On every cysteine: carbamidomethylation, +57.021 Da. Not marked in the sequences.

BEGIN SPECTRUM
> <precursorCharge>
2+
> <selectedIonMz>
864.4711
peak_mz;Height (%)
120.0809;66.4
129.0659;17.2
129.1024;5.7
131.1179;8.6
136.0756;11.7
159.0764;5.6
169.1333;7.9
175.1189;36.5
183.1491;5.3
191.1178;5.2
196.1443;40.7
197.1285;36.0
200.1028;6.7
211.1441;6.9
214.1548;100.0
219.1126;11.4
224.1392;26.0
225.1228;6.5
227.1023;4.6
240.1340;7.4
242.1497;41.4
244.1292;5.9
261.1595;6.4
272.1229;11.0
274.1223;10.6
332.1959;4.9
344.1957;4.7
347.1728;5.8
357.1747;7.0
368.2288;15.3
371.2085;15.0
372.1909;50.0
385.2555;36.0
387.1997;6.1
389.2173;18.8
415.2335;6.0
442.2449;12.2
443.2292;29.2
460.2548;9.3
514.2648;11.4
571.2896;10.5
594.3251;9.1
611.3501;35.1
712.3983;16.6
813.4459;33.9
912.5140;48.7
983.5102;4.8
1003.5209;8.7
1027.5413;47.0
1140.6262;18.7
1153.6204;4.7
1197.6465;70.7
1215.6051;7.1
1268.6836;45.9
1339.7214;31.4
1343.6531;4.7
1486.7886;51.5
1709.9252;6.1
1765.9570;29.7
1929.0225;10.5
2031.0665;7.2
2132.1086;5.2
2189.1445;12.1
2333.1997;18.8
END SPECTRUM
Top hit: QIFAAGLDVTTPEPLR, confident
Formula: C78H126N20O24; Monoisotopic mass: 1726.9254 Da; Residues the ladder does not order: Q1-I2, P12-E13, P14-L15
Explained peaks: 120.0809 = imm(F) | 129.0659 = internal AG | 175.1189 = y1 | 183.1491 = internal PL-CO | 191.1178 = internal FA-CO | 200.1028 = internal AAG | 211.1441 = internal PL | 214.1548 = a2 | 219.1126 = internal FA | 224.1392 = b2-H2O | 225.1228 = b2-NH3 | 227.1023 = internal PE | 242.1497 = b2 | 261.1595 = internal IF | 332.1959 = internal IFA | 347.1728 = internal FAAG | 357.1747 = internal AGLD | 368.2288 = y3-NH3 | 371.2085 = b3-H2O | 372.1909 = b3-NH3 | 385.2555 = y3 | 389.2173 = b3 | 442.2449 = b4-H2O | 443.2292 = b4-NH3 | 460.2548 = b4 | 571.2896 = b6-NH3 | 594.3251 = y5-NH3 | 611.3501 = y5 | 712.3983 = y6 | 813.4459 = y7 | 912.5140 = y8 | 1027.5413 = y9 | 1140.6262 = y10 | 1197.6465 = y11 | 1268.6836 = y12 | 1339.7214 = y13 | 1486.7886 = y14

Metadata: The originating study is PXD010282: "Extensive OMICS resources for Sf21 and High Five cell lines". The study covers Spodoptera frugiperda and Trichoplusia ni. The peptides result from digestion with trypsin. The peak lists were processed by MaxQuant, which moves fragments of known charge to their 1+ m/z.